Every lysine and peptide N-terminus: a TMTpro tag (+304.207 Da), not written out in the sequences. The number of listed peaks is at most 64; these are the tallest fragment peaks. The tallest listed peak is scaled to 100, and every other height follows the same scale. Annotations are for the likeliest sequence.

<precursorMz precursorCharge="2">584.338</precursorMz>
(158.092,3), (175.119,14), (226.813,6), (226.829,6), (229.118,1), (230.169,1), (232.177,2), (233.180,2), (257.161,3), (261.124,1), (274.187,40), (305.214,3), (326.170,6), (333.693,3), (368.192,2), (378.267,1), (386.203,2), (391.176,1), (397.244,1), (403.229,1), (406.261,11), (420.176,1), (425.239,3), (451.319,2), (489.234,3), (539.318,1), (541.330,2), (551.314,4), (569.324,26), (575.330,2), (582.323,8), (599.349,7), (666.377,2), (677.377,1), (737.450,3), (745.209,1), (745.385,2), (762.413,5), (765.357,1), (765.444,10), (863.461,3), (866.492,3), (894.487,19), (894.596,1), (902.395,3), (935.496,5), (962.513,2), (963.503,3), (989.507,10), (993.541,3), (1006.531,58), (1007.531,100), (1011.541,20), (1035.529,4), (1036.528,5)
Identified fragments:
158.092 → y1-NH3
175.119 → y1
257.161 → y2-NH3
274.187 → y2
305.214 → cleaved tag
326.170 → internal PVE
378.267 → a1
386.203 → y3-NH3
403.229 → y3
406.261 → b1
425.239 → internal PVEV
489.234 → internal YPVE
541.330 → a2
551.314 → b2-H2O
569.324 → b2
575.330 → parent-H2O 2+
582.323 → y5-NH3
599.349 → y5
666.377 → b3
737.450 → a4
745.385 → y6-NH3
762.413 → y6
765.444 → b4
866.492 → a5
894.487 → b5
Candidates, best first:
  TYPVEVR, probability 99%
Modified residues: only the fixed ones; Molecular formula: C47[13C]7H87N11[15N]2O15; Monoisotopic mass: 1166.6620 Da; Explained intensity: 42%; Bonds covered: 6 of 6; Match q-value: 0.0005; Residues whose order the peaks leave open: none

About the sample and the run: Proteolytic enzyme: trypsin. Recorded on Orbitrap Fusion Lumos.